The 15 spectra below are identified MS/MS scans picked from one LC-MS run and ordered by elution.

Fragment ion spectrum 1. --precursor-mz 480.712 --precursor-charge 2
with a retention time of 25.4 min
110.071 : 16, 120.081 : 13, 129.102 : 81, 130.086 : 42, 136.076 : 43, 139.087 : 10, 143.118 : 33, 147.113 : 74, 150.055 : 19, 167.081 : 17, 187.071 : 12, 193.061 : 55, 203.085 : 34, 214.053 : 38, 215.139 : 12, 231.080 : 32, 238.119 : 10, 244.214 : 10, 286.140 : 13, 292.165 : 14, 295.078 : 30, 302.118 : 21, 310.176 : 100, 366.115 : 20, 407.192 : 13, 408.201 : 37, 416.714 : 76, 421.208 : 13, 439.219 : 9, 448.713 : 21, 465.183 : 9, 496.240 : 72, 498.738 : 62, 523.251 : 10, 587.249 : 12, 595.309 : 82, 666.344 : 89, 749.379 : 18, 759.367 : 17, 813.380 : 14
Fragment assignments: 147.113: y1+ +K, 310.176: y2+ +Y, 439.219: y3+ +E, 496.240: y4+ +G, 595.309: y5+ +V, 666.344: y6+ +A, 813.380: y7+ +M(ox), 407.192: y7++, 295.078: b2+ +M(ox)M(ox), 366.115: b3+ +A, 465.183: b4+ +V, 129.102: y1-H2O+, 130.086: y1-NH3+, 292.165: y2-H2O+, 421.208: y3-H2O+, 749.379: y7-CH4SO+, 231.080: b2-CH4SO+, 302.118: b3-CH4SO+, 587.249: b6-CH4SO+, 448.713: p-CH4SO++, 187.071: GE internal, 286.140: VGE internal, 136.076: imm. Y
Putative peptide: M(ox)M(ox)AVGEYK
P(correct): 99%
Other possibilities: -
Mods: oxidation on M1 and oxidation on M2 | Chemical formula: C40H65N9O14S2 | Explained intensity: 64% | Bond coverage: 7 of 7 | From protein: Adenylyl cyclase-associated protein (EHI_136150, C4M295) | Residues the ladder does not order: none

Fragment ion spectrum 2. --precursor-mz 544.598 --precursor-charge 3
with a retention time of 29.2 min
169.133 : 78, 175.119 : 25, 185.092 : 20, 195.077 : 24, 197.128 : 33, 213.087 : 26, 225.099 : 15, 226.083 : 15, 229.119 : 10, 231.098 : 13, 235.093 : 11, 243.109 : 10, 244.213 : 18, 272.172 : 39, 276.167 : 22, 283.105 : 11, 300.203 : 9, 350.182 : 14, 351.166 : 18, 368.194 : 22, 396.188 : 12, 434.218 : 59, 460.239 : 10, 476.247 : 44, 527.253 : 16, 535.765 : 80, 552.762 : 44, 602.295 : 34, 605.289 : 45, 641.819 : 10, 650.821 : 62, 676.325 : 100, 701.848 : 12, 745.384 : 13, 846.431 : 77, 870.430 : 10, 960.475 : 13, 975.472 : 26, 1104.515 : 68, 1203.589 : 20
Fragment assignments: 235.093: y2+ +TD, 460.239: y4+ +PK, 745.384: y6+ +ER, 846.431: y7+ +T, 975.472: y8+ +E, 1104.515: y9+ +E, 552.762: y9++, 1203.589: y10+ +V, 602.295: y10++, 650.821: y11++ +P, 434.218: y11+++, 231.098: b2+ +ET, 641.819: y11-H2O++, 213.087: b2-H2O+
Putative peptide: ETTPVEETERPKTD
P(correct): 99%
Other possibilities: -
Mods: none | Chemical formula: C67H110N18O29 | Explained intensity: 40% | Bond coverage: 9 of 13 | From protein: Endoplasmic reticulum transmembrane protein (EHI_195140, C4M417) | Residues the ladder does not order: E1-T2, E9-R10, P11-K12, T13-D14
Probably mixed in: QNGLAEAETR, 2+, precursor 544.77. Ions: 175.119: y1+, 243.109: b2+, 276.167: y2+, 476.247: y4+, 605.289: y5+, 676.325: y6+, 960.475: y9+

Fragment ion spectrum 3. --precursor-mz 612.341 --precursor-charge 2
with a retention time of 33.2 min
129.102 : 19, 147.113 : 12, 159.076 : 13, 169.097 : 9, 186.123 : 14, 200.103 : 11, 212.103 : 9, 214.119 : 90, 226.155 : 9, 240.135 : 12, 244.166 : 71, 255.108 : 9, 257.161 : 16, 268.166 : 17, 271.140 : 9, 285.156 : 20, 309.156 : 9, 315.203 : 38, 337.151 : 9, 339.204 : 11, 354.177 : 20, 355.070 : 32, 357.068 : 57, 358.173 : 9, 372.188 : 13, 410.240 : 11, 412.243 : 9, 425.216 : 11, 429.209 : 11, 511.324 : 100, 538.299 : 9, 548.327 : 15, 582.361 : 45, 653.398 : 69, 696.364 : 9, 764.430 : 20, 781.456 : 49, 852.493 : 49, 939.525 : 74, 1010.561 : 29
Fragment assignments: 147.113: y1+ +K, 244.166: y2+ +P, 315.203: y3+ +A, 511.324: y5+ +PV, 582.361: y6+ +A, 653.398: y7+ +A, 781.456: y8+ +Q, 852.493: y9+ +A, 939.525: y10+ +S, 1010.561: y11+ +A, 214.119: b3+ +GGV, 285.156: b4+ +A, 372.188: b5+ +S, 129.102: y1-H2O+, 226.155: y2-H2O+, 764.430: y8-NH3+, 354.177: b5-H2O+, 425.216: b6-H2O+, 186.123: a3+, 257.161: a4+, 159.076: AS internal, 169.097: AP internal, 200.103: AQ internal, 240.135: AAP internal, 268.166: APV internal, 271.140: AQA internal, 339.204: AAPV internal, 358.173: ASAQ internal
Putative peptide: GGVASAQAAPVAPK
P(correct): 99%
Other possibilities: -
Mods: none | Chemical formula: C53H90N16O17 | Explained intensity: 82% | Bond coverage: 10 of 13 | From protein: Adenylyl cyclase-associated protein (EHI_136150, C4M295) | Residues the ladder does not order: G1-V3, P10-V11

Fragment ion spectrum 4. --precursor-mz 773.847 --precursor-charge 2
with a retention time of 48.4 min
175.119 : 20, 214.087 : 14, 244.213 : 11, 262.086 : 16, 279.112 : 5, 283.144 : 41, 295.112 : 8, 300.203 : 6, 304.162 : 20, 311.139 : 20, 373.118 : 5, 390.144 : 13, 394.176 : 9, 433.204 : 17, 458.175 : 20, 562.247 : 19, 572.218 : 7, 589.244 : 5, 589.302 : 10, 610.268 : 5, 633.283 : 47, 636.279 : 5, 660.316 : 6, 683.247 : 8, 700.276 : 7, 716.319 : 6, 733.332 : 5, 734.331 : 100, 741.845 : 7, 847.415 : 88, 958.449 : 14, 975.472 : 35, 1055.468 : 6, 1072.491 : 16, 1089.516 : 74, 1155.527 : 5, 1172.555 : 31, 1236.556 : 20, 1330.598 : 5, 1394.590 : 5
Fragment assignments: 175.119: y1+ +R, 304.162: y2+ +E, 433.204: y3+ +E, 562.247: y4+ +E, 633.283: y5+ +A, 734.331: y6+ +T, 847.415: y7+ +L, 975.472: y8+ +Q, 1089.516: y9+ +N, 1236.556: y10+ +M(ox), 311.139: b2+ +YF, 458.175: b3+ +M(ox), 572.218: b4+ +N, 700.276: b5+ +Q, 716.319: y6-H2O+, 958.449: y8-NH3+, 1072.491: y9-NH3+, 1172.555: y10-CH4SO+, 610.268: y10-NH3++, 394.176: b3-CH4SO+, 636.279: b5-CH4SO+, 683.247: b5-NH3+, 283.144: a2+, 741.845: p-CH4SO++, 262.086: M(ox)N internal, 295.112: FM(ox) internal, 390.144: M(ox)NQ internal
Putative peptide: YFM(ox)NQLTAEEER
P(correct): 99%
Other possibilities: -
Mods: oxidation on M3 | Chemical formula: C66H99N17O24S | Explained intensity: 88% | Bond coverage: 10 of 11 | From protein: Peptidase C1A papain C-terminal domain-containing protein (EHI_152220, C4LSR0) | Residues the ladder does not order: Y1-F2

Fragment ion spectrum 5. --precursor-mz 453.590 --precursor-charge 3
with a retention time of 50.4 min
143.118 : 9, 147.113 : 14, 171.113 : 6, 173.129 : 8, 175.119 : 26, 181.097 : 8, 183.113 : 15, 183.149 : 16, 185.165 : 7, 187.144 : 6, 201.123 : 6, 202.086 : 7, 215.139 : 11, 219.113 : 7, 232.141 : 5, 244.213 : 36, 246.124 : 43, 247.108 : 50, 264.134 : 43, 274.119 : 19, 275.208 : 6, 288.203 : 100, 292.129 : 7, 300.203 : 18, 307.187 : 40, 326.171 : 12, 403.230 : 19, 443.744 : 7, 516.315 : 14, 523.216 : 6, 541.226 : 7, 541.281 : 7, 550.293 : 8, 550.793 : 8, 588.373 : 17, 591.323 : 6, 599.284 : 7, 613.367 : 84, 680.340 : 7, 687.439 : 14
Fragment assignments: 147.113: y1+ +K, 275.208: y2+ +K, 588.373: y5+ +AEI, 687.439: y6+ +V, 541.226: b5-H2O+
Putative peptide: QVDESIVAEIKK
P(correct): 90%
Other possibilities: -
Mods: none | Chemical formula: C59H103N15O21 | Explained intensity: 8% | Bond coverage: 4 of 11 | Residues the ladder does not order: Q1-I6, A8-I10

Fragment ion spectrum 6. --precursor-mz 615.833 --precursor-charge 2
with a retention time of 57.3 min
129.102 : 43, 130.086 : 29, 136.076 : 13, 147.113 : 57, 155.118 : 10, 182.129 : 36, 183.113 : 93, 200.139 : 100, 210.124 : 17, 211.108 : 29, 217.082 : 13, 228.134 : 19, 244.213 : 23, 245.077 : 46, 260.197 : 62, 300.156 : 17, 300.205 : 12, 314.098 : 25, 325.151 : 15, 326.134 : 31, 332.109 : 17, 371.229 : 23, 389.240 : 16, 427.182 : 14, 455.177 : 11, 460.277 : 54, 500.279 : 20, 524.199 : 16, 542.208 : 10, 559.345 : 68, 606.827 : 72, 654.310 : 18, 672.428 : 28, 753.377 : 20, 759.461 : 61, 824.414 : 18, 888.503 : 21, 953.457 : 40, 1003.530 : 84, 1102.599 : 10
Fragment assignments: 147.113: y1+ +K, 260.197: y2+ +I, 389.240: y3+ +E, 460.277: y4+ +A, 559.345: y5+ +V, 672.428: y6+ +I, 759.461: y7+ +S, 888.503: y8+ +E, 1003.530: y9+ +D, 1102.599: y10+ +V, 228.134: b2+ +QV, 129.102: y1-H2O+, 130.086: y1-NH3+, 371.229: y3-H2O+, 210.124: b2-H2O+, 211.108: b2-NH3+, 325.151: b3-H2O+, 326.134: b3-NH3+, 455.177: b4-NH3+, 542.208: b5-NH3+, 654.310: b6-H2O+, 753.377: b7-H2O+, 824.414: b8-H2O+, 953.457: b9-H2O+, 200.139: a2+, 606.827: p-H2O++, 217.082: ES internal, 245.077: DE internal, 300.156: VAE internal, 314.098: DES-H2O internal, 332.109: DES internal
Putative peptide: QVDESIVAEIK
P(correct): 99%
Other possibilities: -
Mods: none | Chemical formula: C53H91N13O20 | Explained intensity: 82% | Bond coverage: 10 of 10 | Residues the ladder does not order: none

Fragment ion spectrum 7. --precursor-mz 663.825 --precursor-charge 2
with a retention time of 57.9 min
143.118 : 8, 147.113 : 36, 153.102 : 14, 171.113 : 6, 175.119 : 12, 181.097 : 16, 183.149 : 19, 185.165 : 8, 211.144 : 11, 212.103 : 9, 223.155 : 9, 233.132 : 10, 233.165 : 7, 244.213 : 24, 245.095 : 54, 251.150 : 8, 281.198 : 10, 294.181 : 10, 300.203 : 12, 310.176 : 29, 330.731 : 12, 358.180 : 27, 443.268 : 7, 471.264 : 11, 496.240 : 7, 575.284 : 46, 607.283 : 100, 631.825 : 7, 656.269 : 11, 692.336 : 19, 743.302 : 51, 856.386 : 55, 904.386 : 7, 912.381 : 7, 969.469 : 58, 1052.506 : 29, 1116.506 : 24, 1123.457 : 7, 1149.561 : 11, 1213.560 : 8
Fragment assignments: 147.113: y1+ +K, 310.176: y2+ +Y, 496.240: y4+ +GE, 656.269: y5+ +C(cam), 743.302: y6+ +S, 856.386: y7+ +L, 969.469: y8+ +I, 1116.506: y9+ +M(ox), 1213.560: y10+ +P, 607.283: y10++, 211.144: b2+ +IP, 358.180: b3+ +M(ox), 471.264: b4+ +I, 1052.506: y9-CH4SO+, 1149.561: y10-CH4SO+, 575.284: y10-CH4SO++, 294.181: b3-CH4SO+, 183.149: a2+, 443.268: a4+, 631.825: p-CH4SO++, 245.095: PM(ox) internal
Putative peptide: IPM(ox)ILSC(cam)GEYK
P(correct): 99%
Other possibilities: -
Mods: oxidation on M3 and carbamidomethylation on C7 | Chemical formula: C58H95N13O18S2 | Explained intensity: 75% | Bond coverage: 9 of 10 | From protein: Aminopeptidase (EHI_008380, C4M0L4) | Residues the ladder does not order: G8-E9

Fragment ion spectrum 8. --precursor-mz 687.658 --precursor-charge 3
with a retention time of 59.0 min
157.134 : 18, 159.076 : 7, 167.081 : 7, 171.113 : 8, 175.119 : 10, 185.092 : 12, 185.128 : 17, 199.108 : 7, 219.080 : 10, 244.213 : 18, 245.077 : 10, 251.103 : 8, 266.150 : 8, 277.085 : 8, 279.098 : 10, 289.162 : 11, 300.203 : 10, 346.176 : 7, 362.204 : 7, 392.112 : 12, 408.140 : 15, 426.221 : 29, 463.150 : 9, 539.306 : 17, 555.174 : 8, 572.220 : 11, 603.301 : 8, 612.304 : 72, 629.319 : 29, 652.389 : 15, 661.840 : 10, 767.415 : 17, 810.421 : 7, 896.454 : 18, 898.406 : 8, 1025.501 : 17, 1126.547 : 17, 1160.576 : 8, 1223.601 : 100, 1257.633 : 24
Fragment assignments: 175.119: y1+ +R, 289.162: y2+ +N, 426.221: y3+ +H, 539.306: y4+ +I, 652.389: y5+ +L, 767.415: y6+ +D, 896.454: y7+ +E, 1025.501: y8+ +E, 1126.547: y9+ +T, 1223.601: y10+ +P, 612.304: y10++, 661.840: y11++ +V, 185.128: b2+ +IA, 603.301: y10-H2O++, 157.134: a2+, 171.113: PT-CO internal, 199.108: PT internal, 219.080: AM(ox) internal, 245.077: ED internal, 251.103: DY-CO internal, 277.085: M(ox)E internal, 279.098: DY internal, 392.112: M(ox)ED internal, 408.140: EDY internal, 463.150: AM(ox)ED internal, 555.174: M(ox)EDY internal, 572.220: PTEED internal
Putative peptide: IAM(ox)EDYVPTEEDLIHNR
P(correct): 99%
Other possibilities: -
Mods: oxidation on M3 | Chemical formula: C88H137N23O32S | Explained intensity: 76% | Bond coverage: 12 of 16 | From protein: G protein alpha subunit, putative (EHI_140350, C4M483) | Residues the ladder does not order: I1-A2, M3-Y6

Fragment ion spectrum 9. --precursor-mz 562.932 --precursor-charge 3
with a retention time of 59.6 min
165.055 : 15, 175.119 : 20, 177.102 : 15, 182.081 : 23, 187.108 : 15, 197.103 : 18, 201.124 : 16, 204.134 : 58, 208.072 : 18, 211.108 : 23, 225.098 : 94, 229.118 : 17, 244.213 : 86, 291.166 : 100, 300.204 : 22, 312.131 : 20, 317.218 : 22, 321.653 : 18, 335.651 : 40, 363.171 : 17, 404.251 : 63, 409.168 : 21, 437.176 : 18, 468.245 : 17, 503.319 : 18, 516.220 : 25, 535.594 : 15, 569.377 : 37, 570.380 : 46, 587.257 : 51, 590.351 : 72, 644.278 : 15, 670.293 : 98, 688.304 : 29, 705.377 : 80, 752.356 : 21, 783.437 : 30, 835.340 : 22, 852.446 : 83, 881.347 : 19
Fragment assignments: 204.134: y2+ +GK, 291.166: y3+ +S, 404.251: y4+ +L, 503.319: y5+ +V, 590.351: y6+ +S, 705.377: y7+ +D, 852.446: y8+ +F, 225.098: b2+ +SH, 312.131: b3+ +S, 516.220: b5+ +FG, 587.257: b6+ +A, 688.304: b7+ +T, 835.340: b8+ +M(ox), 187.108: y2-NH3+, 670.293: b7-H2O+, 335.651: b7-H2O++, 409.168: b8-H2O++, 197.103: a2+, 201.124: LS internal
Putative peptide: SHSFGATM(ox)FDSVLSGK
P(correct): 99%
Other possibilities: -
Mods: oxidation on M8 | Chemical formula: C73H111N19O25S | Explained intensity: 64% | Bond coverage: 12 of 15 | From protein: Leucine-rich repeat containing protein (EHI_177990, C4M553) | Residues the ladder does not order: S1-H2, F4-G5, G15-K16

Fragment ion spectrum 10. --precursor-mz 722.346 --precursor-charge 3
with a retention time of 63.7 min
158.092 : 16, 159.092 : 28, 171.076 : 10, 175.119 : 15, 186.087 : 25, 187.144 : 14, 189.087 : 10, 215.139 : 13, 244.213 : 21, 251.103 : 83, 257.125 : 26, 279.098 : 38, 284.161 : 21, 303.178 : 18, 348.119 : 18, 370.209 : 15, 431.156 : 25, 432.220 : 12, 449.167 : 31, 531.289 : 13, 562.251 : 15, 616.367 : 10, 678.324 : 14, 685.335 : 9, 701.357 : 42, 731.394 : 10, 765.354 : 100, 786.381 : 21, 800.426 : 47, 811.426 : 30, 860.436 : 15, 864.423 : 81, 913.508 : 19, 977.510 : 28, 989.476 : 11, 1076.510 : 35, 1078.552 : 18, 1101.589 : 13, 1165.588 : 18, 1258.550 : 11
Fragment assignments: 616.367: y5+, 731.394: y6+ +D, 860.436: y7+ +E, 989.476: y8+ +E, 1076.510: y9+ +S, 186.087: b2+ +NA, 257.125: b3+ +A, 370.209: b4+ +I, 685.335: b7-H2O+, 158.092: a2+
Putative peptide: NAAIVSM(ox)GSEISEEDLENIK
P(correct): 90%
Other possibilities: -
Mods: oxidation on M7 | Chemical formula: C89H149N23O37S | Explained intensity: 17% | Bond coverage: 8 of 19 | From protein: SnoRNA binding protein, putative (EHI_183900, C4MAW3) | Residues the ladder does not order: N1-A2, V5-I11, L16-K20

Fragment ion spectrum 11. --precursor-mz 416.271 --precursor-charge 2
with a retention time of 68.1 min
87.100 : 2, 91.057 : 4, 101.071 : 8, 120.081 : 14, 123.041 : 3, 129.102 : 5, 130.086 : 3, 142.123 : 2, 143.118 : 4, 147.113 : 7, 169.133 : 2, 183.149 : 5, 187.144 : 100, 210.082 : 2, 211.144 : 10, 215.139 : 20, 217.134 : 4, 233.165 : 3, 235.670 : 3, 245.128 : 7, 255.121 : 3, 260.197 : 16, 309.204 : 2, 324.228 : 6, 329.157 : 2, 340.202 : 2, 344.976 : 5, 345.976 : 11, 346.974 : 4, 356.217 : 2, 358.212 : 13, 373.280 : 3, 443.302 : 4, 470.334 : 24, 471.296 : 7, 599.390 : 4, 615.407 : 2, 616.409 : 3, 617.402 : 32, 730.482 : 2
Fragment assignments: 147.113: y1+ +K, 260.197: y2+ +I, 373.280: y3+ +I, 470.334: y4+ +P, 235.670: y4++, 617.402: y5+ +F, 309.204: y5++, 730.482: y6+ +L, 215.139: b2+ +TL, 129.102: y1-H2O+, 130.086: y1-NH3+, 187.144: a2+, 183.149: PI-CO internal, 211.144: PI internal, 217.134: FP-CO internal, 245.128: FP internal, 324.228: PII internal, 358.212: LFP internal, 471.296: LFPI internal, 120.081: imm. F
Putative peptide: TLFPIIK
P(correct): 99%
Other possibilities: -
Mods: none | Chemical formula: C42H70N8O9 | Explained intensity: 80% | Bond coverage: 6 of 6 | From protein: 4-alpha-glucanotransferase (EHI_084680, C4M1J9) | Residues the ladder does not order: none

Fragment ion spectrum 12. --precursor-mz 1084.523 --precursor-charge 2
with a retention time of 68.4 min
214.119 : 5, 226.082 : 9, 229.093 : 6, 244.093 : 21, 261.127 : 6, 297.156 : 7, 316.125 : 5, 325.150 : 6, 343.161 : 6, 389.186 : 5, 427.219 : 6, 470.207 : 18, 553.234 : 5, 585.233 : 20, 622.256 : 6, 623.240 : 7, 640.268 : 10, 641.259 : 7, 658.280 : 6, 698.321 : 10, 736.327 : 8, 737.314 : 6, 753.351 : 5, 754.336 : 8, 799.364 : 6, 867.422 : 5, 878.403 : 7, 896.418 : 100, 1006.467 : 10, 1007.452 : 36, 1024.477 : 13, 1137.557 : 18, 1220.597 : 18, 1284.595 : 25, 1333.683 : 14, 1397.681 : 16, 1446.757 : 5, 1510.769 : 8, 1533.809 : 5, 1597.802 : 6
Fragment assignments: 470.207: y3+ +C(cam)YK, 585.233: y4+ +D, 698.321: y5+ +L, 799.364: y6+ +T, 896.418: y7+ +P, 1024.477: y8+ +Q, 1137.557: y9+ +I, 1284.595: y10+ +M(ox), 1397.681: y11+ +I, 1510.769: y12+ +L, 1597.802: y13+ +S, 244.093: b2+ +EN, 343.161: b3+ +V, 658.280: b6+ +NNS, 878.403: y7-H2O+, 1006.467: y8-H2O+, 1007.452: y8-NH3+, 1220.597: y10-CH4SO+, 1333.683: y11-CH4SO+, 1533.809: y13-CH4SO+, 226.082: b2-H2O+, 325.150: b3-H2O+, 553.234: b5-H2O+, 640.268: b6-H2O+, 641.259: b6-NH3+, 753.351: b7-H2O+, 754.336: b7-NH3+, 867.422: b8-NH3+, 214.119: NV internal, 229.093: NN internal, 261.127: IM(ox) internal, 316.125: NNS internal, 389.186: M(ox)IQ internal, 427.219: PTLD internal
Putative peptide: ENVNNSLIM(ox)IQPTLDC(cam)YK
P(correct): 99%
Other possibilities: -
Mods: oxidation on M9 and carbamidomethylation on C16 | Chemical formula: C92H150N24O32S2 | Explained intensity: 92% | Bond coverage: 13 of 17 | From protein: Protein transport protein SEC23 (EHI_175480, A0A8U0WPJ2) | Residues the ladder does not order: E1-N2, C16-K18

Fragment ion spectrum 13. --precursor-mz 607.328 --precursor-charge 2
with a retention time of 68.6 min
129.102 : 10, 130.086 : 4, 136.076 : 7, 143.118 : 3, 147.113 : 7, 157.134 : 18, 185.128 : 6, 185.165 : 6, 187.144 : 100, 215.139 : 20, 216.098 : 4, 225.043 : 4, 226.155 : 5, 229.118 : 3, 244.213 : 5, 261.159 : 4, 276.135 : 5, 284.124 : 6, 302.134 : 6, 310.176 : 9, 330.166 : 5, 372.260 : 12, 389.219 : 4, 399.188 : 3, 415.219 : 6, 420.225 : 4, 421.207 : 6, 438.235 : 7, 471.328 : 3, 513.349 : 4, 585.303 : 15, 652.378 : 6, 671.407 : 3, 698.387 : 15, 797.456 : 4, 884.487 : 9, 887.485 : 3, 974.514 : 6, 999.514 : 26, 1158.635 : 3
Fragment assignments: 147.113: y1+ +K, 310.176: y2+ +Y, 438.235: y3+ +Q, 585.303: y4+ +F, 698.387: y5+ +L, 797.456: y6+ +V, 884.487: y7+ +S, 999.514: y8+ +D, 215.139: b2+ +TL, 330.166: b3+ +D, 129.102: y1-H2O+, 130.086: y1-NH3+, 420.225: y3-H2O+, 421.207: y3-NH3+, 399.188: b4-H2O+, 187.144: a2+, 229.118: LD internal, 261.159: LF internal, 276.135: FQ internal, 284.124: DSV-H2O internal, 302.134: DSV internal, 389.219: LFQ internal, 415.219: LDSV internal, 136.076: imm. Y
Putative peptide: TLDSVLFQYK
P(correct): 99%
Other possibilities: -
Mods: none | Chemical formula: C57H88N12O17 | Explained intensity: 76% | Bond coverage: 8 of 9 | Residues the ladder does not order: T1-L2
Probably mixed in: ALNTLFALSSEAEVPKK, 3+, precursor 606.67. Ions: 185.128: b2+, 372.260: y3+, 471.328: y4+, 671.407: y6+, 887.485: y8+, 974.514: y9+, 1158.635: y11+

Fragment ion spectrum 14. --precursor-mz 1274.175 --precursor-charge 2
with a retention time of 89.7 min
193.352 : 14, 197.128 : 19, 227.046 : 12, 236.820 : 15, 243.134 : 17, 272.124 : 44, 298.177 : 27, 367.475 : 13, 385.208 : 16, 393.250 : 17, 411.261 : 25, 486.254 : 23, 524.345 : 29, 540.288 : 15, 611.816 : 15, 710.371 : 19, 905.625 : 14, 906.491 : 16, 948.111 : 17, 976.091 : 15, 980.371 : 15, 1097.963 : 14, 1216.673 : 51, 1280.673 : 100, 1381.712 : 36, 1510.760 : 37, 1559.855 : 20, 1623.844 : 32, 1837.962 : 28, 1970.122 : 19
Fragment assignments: 1280.673: y12+, 1381.712: y13+ +T, 1510.760: y14+ +E, 1623.844: y15+ +I, 1837.962: y17+ +TI, 272.124: b3+ +DGV, 385.208: b4+ +L, 710.371: b7+ +EPV, 1216.673: y12-CH4SO+, 1559.855: y15-CH4SO+, 906.491: b9-H2O+, 197.128: PV internal, 243.134: LE internal, 298.177: PVT internal, 411.261: PVTI internal, 524.345: PVTII internal, 540.288: PPM(ox)VV internal
Putative peptide: DGVLEPVTIIETPPM(ox)VVAGFVGYK
P(correct): 90%
Other possibilities: -
Mods: oxidation on M15 | Chemical formula: C118H187N25O35S | Explained intensity: 72% | Bond coverage: 7 of 23 | Residues the ladder does not order: D1-V3, E5-V7, T8-I9, P13-K24

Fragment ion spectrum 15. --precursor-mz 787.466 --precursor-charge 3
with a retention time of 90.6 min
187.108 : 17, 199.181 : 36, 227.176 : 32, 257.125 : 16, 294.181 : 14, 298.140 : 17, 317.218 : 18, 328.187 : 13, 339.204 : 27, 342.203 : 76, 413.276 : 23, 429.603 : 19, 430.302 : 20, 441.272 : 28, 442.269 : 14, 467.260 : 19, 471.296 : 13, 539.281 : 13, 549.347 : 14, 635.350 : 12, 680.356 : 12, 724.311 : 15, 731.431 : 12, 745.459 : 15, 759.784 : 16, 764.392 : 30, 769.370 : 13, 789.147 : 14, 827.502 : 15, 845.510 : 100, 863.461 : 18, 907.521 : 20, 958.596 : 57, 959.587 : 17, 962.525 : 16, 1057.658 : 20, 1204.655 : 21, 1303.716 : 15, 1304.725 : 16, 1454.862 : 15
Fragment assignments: 317.218: y3+ +GIK, 430.302: y4+ +L, 845.510: y9+, 958.596: y10+ +L, 1057.658: y11+ +V, 227.176: b2+ +LI, 342.203: b3+ +D, 441.272: b4+ +V, 907.521: b8+, 1204.655: b11+ +PAE, 1303.716: b12+ +V, 413.276: y4-NH3+, 827.502: y9-H2O+, 199.181: a2+, 187.108: SV internal, 257.125: QQ internal, 298.140: PAE internal, 328.187: IDV internal, 339.204: PIQ internal, 467.260: PIQQ internal, 635.350: PIQQPA internal, 1304.725: b12+ M+1
Putative peptide: LIDVPIQQPAEVVLGTASVLGIK
P(correct): 90%
Other possibilities: -
Mods: none | Chemical formula: C108H186N26O32 | Explained intensity: 69% | Bond coverage: 10 of 22 | From protein: Proteasome subunit beta (EHI_137970, C4LZF8) | Residues the ladder does not order: P5-Q8, P9-E11, G15-V19, G21-K23

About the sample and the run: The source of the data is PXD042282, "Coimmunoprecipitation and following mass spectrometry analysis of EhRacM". Source species: Entamoeba histolytica HM-1:IMSS. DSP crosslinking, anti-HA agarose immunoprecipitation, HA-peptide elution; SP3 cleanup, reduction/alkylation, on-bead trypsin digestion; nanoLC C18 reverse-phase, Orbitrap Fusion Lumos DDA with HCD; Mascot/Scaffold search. Sample conditions: strain: HM-1:IMSS; material: trophozoites; genotype: HA-EhRacM overexpression; treatment: DSP crosslinking; medium: BIS medium; extract: anti-HA co-immunoprecipitation eluate. Digest: trypsin. The instrument in this experiment was Orbitrap Fusion Lumos.